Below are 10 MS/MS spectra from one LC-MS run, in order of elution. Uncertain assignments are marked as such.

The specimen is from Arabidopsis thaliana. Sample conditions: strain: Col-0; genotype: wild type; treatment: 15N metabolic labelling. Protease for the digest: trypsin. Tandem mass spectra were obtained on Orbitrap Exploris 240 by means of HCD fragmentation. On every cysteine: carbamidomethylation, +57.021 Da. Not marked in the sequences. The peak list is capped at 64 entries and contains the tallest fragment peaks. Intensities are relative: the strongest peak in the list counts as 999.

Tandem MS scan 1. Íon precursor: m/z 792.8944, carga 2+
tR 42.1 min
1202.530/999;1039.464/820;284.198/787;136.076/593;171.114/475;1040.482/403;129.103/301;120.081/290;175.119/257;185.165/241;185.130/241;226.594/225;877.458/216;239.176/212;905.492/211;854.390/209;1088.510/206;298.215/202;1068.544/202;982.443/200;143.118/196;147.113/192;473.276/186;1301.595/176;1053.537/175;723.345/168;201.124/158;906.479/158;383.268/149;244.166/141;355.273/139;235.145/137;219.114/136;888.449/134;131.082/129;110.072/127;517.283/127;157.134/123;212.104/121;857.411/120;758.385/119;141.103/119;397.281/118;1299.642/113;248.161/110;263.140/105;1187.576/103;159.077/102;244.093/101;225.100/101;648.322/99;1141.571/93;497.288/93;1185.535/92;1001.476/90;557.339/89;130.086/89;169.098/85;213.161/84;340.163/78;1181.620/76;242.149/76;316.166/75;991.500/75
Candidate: VALVYGQMN[Ammonia-loss]EPPGAR (70%)
Assignments: 1202.53: y_11, 1039.46: y_10, 284.20: b_3, 136.08: imm. Y, 171.11: b_2, 175.12: y_1, 185.17: internal LV-CO, 185.13: internal AL, 854.39: y_8, 1088.51: b_10, 982.44: y_9, 143.12: a_2, 1301.60: y_12, 723.35: y_7, 383.27: b_4, 355.27: a_4, 235.15: internal VY-CO, 157.13: internal AL-CO, 263.14: internal VY, 497.29: y_5, 213.16: internal LV

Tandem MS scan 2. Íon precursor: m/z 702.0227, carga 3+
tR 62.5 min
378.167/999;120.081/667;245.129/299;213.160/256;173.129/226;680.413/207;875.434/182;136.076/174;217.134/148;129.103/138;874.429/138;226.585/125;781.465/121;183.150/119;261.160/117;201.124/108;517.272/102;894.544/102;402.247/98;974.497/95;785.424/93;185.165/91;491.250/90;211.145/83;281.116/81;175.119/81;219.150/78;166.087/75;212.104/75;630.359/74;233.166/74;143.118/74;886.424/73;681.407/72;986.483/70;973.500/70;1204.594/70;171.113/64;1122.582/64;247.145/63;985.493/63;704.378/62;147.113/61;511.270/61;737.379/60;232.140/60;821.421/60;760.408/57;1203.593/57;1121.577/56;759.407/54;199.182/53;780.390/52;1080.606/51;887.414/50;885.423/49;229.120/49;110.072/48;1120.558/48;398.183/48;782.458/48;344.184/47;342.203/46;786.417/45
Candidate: AKEN[Deamidated]APCIVFVDEIDAVGR (70%)
Assignments: 120.08: imm. F, 874.43: y_8, 517.27: y_5, 402.25: y_4, 175.12: y_1, 630.36: y_6, 973.50: y_9, 232.14: y_2, 759.41: y_7, 887.41: b_16++, 885.42: b_8, 1120.56: y_10

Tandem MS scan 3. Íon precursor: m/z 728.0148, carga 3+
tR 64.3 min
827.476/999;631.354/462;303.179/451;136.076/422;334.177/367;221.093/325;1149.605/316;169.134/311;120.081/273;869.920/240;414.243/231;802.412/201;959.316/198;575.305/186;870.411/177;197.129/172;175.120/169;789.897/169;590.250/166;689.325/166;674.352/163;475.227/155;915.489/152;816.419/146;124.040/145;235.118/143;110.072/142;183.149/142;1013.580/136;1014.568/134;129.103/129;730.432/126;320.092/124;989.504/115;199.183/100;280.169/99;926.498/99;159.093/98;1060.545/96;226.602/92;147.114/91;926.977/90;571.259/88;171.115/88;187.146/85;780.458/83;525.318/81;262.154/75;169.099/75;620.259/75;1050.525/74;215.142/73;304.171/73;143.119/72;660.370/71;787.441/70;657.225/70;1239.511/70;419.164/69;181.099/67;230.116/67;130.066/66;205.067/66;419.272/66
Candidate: GM[Oxidation]DVVDMGNPLSVPVGGATLGR plus an aluminium ion in place of three protons (+23.958 Da), site not determined (40%)
Assignments: 827.48: y_9, 631.35: y_7, 414.24: y_9++, 959.32: b_9, 175.12: y_1, 1013.58: y_11, 730.43: y_8, 320.09: b_3, 989.50: y_20++, 660.37: y_14-H2O++, 657.23: b_6, 419.16: b_4, 230.12: internal GAT, 205.07: b_2

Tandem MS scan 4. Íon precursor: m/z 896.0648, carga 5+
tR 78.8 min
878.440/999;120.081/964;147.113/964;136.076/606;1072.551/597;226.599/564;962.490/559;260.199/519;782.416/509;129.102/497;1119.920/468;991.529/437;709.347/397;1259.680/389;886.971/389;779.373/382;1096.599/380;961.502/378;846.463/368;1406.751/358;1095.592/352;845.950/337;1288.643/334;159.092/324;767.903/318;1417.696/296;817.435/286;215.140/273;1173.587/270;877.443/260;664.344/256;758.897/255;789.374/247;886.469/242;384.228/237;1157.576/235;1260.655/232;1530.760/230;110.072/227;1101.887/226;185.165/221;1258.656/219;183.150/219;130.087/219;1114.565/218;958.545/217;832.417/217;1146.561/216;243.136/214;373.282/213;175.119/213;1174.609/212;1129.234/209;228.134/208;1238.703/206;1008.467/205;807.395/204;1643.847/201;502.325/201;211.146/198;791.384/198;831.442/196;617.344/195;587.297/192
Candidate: LGEHNIDVLEGNEQFINAAKIITHPNFNGNTLDNDIMLIK with an M+1 precursor (45%); alternatively LGEHNIDVLEGNEQFINAAKIITHPNFN[Deamidated]GNTLDNDIMLIK (15%); alternatively LGEHNIDVLEGNEQFINAAKIITHPNFNGNTLDN[Deamidated]DIMLIK (5%)
Assignments, taking the likeliest candidate: 878.44: b_8, 120.08: imm. F, 147.11: y_1, 260.20: y_2, 129.10: y_1-H2O, 991.53: b_9, 779.37: b_7, 961.50: y_8, 846.46: y_7, 664.34: b_6, 886.47: b_24+++, 1260.66: b_23++, 110.07: imm. H, 130.09: y_1-NH3, 373.28: y_3

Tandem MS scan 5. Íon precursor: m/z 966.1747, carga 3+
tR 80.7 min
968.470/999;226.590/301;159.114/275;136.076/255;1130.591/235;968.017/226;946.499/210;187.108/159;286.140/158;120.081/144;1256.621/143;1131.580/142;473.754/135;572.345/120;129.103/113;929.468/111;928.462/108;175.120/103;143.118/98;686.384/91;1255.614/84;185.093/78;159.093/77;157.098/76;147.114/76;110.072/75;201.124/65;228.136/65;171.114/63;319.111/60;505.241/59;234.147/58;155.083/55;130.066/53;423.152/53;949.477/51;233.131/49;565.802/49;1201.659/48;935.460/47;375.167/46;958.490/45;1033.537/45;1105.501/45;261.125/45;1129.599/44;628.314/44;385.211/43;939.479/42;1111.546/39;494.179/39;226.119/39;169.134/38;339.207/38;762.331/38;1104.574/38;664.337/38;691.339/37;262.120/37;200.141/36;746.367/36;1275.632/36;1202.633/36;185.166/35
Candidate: GIDVQQVSLVINFDLPTQ[Deamidated]PENYLHR (60%)
Assignments: 136.08: imm. Y, 286.14: b_3, 120.08: imm. F, 1256.62: y_21++, 929.47: y_15++, 928.46: y_7, 175.12: y_1, 143.12: a_2, 1255.61: y_10, 110.07: imm. H, 171.11: b_2, 628.31: y_10++, 385.21: b_4

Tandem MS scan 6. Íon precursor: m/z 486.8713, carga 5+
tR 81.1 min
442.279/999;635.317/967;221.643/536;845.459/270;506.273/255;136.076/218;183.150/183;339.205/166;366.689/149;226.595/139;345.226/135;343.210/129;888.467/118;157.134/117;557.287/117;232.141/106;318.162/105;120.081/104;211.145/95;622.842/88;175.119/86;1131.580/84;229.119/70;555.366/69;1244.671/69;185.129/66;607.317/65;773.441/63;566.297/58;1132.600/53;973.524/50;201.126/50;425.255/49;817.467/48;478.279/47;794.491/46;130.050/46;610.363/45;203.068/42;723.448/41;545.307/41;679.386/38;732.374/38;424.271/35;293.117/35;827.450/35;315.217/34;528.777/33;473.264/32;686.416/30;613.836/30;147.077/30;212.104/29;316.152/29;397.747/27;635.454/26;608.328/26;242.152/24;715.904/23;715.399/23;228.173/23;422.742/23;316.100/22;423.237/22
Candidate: RSVYEPLQTGLIAIDSMIPIGR with an M+1 precursor (99%)
Assignments: 442.28: y_4, 635.32: b_5, 221.64: y_4++, 845.46: b_7, 506.27: b_4, 136.08: imm. Y, 183.15: internal PL-CO, 339.21: internal PLQ, 366.69: b_6++, 345.23: y_3, 343.21: b_3, 888.47: y_8, 157.13: internal IA-CO, 557.29: b_10-H2O++, 232.14: y_2, 318.16: b_5++, 211.15: internal PL, 622.84: b_11++, 175.12: y_1, 1131.58: b_10, 229.12: internal ID, 555.37: y_5, 1244.67: b_11, 185.13: internal IA, 773.44: y_7, 566.30: b_10++, 973.52: b_8, 201.13: internal ID-CO, 425.26: y_4-NH3, 817.47: a_7, 478.28: a_4, 610.36: internal PLQTGL, 203.07: internal DS, 679.39: b_12++, 732.37: b_6, 424.27: y_4-H2O, 293.12: internal YE, 827.45: b_7-H2O, 315.22: a_3, 528.78: b_9-H2O++, 686.42: y_6, 613.84: b_11-H2O++, 316.15: internal IDS, 242.15: internal LQ, 423.24: b_7++

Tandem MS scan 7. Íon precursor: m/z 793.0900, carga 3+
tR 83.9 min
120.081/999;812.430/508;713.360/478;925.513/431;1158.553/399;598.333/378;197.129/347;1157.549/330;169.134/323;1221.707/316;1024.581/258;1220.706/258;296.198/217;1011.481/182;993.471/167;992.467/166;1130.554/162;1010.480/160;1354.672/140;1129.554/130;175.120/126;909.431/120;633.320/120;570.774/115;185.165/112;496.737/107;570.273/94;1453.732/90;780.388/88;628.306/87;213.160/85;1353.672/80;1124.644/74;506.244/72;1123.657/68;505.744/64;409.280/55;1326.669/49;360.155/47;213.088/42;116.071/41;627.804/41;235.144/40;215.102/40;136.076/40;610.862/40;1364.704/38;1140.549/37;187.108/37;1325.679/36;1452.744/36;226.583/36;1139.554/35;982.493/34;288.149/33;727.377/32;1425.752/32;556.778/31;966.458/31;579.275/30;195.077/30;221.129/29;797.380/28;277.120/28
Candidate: RMPTFFETFPVVLVDGD[Dehydrated]GIVR (80%)
Assignments: 120.08: imm. F, 812.43: y_8, 713.36: y_7, 925.51: y_9, 1158.55: b_9 13C, 598.33: y_6, 197.13: internal PV, 1157.55: b_9, 169.13: internal PV-CO, 1221.71: y_12 13C, 1024.58: y_10, 1220.71: y_12, 296.20: internal PVV, 1011.48: b_8 13C, 993.47: b_8-H2O 13C, 992.47: b_8-H2O, 1130.55: a_9 13C, 1010.48: b_8, 1129.55: a_9, 175.12: y_1, 909.43: b_7, 633.32: b_5, 570.77: b_9-H2O++ 13C, 185.17: internal VL-CO, 496.74: b_8-H2O++, 570.27: b_9-H2O++, 780.39: b_6, 213.16: internal VL, 1353.67: b_11, 506.24: b_8++ 13C, 1123.66: y_11, 505.74: b_8++, 409.28: internal PVVL, 627.80: b_10++, 215.10: internal VD, 610.86: y_12++, 187.11: internal VD-CO, 1325.68: a_11, 1452.74: b_12, 288.15: b_2, 579.28: b_9++, 277.12: internal FE

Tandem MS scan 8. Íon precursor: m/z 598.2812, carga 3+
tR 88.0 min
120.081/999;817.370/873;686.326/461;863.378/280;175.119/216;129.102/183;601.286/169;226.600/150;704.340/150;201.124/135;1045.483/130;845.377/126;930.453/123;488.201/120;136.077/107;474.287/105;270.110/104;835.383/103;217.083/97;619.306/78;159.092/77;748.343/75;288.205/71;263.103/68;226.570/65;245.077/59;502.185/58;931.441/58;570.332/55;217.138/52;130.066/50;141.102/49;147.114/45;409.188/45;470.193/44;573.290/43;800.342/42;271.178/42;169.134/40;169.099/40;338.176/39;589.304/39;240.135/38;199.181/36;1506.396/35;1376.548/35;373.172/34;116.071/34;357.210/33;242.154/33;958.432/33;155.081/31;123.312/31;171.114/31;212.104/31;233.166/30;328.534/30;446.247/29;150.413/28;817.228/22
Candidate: no reliable match

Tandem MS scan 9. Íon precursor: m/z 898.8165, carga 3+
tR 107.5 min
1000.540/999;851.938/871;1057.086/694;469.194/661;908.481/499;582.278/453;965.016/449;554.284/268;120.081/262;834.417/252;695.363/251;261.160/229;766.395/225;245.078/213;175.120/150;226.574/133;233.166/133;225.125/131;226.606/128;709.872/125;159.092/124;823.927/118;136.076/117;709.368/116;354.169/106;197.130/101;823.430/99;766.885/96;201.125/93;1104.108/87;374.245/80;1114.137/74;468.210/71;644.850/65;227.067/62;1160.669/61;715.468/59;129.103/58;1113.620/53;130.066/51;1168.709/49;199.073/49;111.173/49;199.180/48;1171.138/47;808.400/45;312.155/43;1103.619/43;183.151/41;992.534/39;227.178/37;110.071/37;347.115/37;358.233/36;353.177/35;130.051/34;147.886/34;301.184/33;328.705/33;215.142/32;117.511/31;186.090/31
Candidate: ELQ[Ammonia-loss]DIIAILGLDELSEEDRLTVAR (75%)
Assignments: 1000.54: y_18++, 851.94: y_15++, 1057.09: y_19++, 469.19: b_4, 908.48: y_16++, 582.28: b_5, 965.02: y_17++, 554.28: a_5, 695.36: b_6, 766.40: b_7, 245.08: internal DE, 175.12: y_1, 225.13: b_2-H2O, 709.87: y_12++ 13C, 823.93: y_14++ 13C, 709.37: y_12++, 354.17: b_3, 823.43: y_14++, 766.89: y_13++, 201.13: internal LS, 644.85: y_11++, 227.07: internal Q[Ammonia-loss]D, 715.47: y_6, 1113.62: y_20++, 199.07: internal Q[Ammonia-loss]D-CO, 199.18: internal II-CO, 1171.14: y_21++, 227.18: internal II, 358.23: y_6++, 215.14: a_2

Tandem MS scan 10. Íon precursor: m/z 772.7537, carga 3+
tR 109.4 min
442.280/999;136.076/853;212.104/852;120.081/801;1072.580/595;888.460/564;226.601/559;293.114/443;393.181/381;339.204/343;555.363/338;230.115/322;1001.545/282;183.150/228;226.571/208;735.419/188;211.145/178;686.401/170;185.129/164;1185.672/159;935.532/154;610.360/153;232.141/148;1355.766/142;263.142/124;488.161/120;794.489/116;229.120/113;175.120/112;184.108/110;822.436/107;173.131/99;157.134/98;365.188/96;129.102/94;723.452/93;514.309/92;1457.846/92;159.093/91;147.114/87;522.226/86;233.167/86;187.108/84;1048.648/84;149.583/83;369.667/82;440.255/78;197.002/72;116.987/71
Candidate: [Carbamyl]-SVYEPLQTGLIAIDSMIPIGR (90%)
Assignments: 442.28: y_4, 136.08: imm. Y, 212.10: b_2-H2O, 1072.58: y_10, 888.46: y_8, 293.11: internal YE, 393.18: b_3, 339.20: internal PLQ, 555.36: y_5, 230.12: b_2, 1001.55: y_9, 183.15: internal PL-CO, 211.15: internal PL, 686.40: y_6, 185.13: internal IA, 1185.67: y_11, 610.36: internal PLQTGL, 232.14: y_2, 1355.77: y_13, 263.14: internal VY, 229.12: internal ID, 175.12: y_1, 157.13: internal IA-CO, 365.19: a_3, 522.23: b_4, 440.26: internal PLQT